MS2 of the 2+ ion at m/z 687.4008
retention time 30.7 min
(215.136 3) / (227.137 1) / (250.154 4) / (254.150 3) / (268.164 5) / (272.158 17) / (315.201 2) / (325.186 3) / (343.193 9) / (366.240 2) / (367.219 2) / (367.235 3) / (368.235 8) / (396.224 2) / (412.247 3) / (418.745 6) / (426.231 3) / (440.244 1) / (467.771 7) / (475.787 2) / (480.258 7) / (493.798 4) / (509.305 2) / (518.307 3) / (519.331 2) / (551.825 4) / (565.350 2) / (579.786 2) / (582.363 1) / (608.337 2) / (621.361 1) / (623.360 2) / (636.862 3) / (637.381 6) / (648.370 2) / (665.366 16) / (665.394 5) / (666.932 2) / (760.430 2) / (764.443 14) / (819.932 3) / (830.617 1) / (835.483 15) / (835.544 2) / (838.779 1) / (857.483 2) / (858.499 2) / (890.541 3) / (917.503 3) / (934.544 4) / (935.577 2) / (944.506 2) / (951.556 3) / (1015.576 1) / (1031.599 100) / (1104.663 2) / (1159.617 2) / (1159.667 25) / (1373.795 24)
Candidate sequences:
1) TLGAPVAVK(cam)GFTR: high
Mods: carbamidomethylation on K9 | Explained intensity: 66% | Bond coverage: 9 of 12 | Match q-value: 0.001 | Source protein: Elongation factor Ts (tsf, B8GWS2) | Taxon: Caulobacter vibrioides | Precursor neutral mass: 1372.787 Da | Order not fixed by the main ion series: T1-L2, F11-R13
Fragment assignments:
ion	m/z
b2	215.14
b3-H2O	254.15
int(APV)	268.16
b3	272.16
a4	315.20
b4-H2O	325.19
b4	343.19
int(PVAV)	367.24
b5	440.24
y8²⁺	467.77
y4	480.26
y10²⁺	551.83
y5	665.37
y6	764.44
y7	835.48
y8-NH3	917.50
y8	934.54
b10	951.56
y9	1031.60
y11	1159.67

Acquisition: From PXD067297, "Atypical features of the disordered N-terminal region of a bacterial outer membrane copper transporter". Sample from Caulobacter vibrioides NA1000. Sample conditions: strain: NA1000; medium: PYE. Protein cleavage by trypsin. Instrument = timsTOF Pro.